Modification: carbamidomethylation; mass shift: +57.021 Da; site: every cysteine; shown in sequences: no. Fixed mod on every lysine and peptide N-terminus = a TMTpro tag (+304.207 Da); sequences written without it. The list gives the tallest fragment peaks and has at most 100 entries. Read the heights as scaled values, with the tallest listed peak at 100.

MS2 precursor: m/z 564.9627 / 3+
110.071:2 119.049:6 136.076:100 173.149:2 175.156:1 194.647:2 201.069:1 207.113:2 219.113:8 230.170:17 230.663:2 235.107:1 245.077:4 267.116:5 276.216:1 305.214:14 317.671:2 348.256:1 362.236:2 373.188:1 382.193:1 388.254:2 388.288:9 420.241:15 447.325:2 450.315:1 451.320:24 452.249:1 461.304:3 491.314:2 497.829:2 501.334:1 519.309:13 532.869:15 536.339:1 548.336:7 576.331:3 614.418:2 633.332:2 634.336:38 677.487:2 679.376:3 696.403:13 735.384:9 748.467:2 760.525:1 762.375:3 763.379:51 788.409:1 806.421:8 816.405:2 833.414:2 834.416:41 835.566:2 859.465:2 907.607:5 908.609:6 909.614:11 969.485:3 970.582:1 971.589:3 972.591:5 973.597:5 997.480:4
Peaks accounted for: 451.320 y1, 696.403 y3, 859.465 y4, 420.241 b1, 519.309 b2, 634.336 b3, 763.379 b4, 834.416 b5, 997.480 b6, 548.336 y2-NH3, 679.376 y3-NH3, 816.405 b5-H2O, 491.314 a2, 735.384 a4, 806.421 a5, 969.485 a6, 207.113 AY-CO internal, 235.107 AY internal, 245.077 DE internal, 136.076 immonium Y, 305.214 cleaved tag
Proposed peptide: DVDEAYMNK (0.99)
Molecular formula: C61[13C]14H119N13[15N]4O24S
Theoretical neutral mass: 1691.8686 Da
Mass error: -1.4 ppm
Matched intensity: 71%
Bond coverage: 7 of 8
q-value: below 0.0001
From protein: Keratin, type II cytoskeletal 8 (KRT8, P05787)
Residues: 199-207
Order taken from the database: M7-N8

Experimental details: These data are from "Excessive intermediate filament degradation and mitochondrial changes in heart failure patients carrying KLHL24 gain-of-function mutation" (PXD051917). The analysed material came from Homo sapiens. Digestion protease: trypsin. Mass spectrometer: Orbitrap Exploris 480. Fragmentation method: HCD.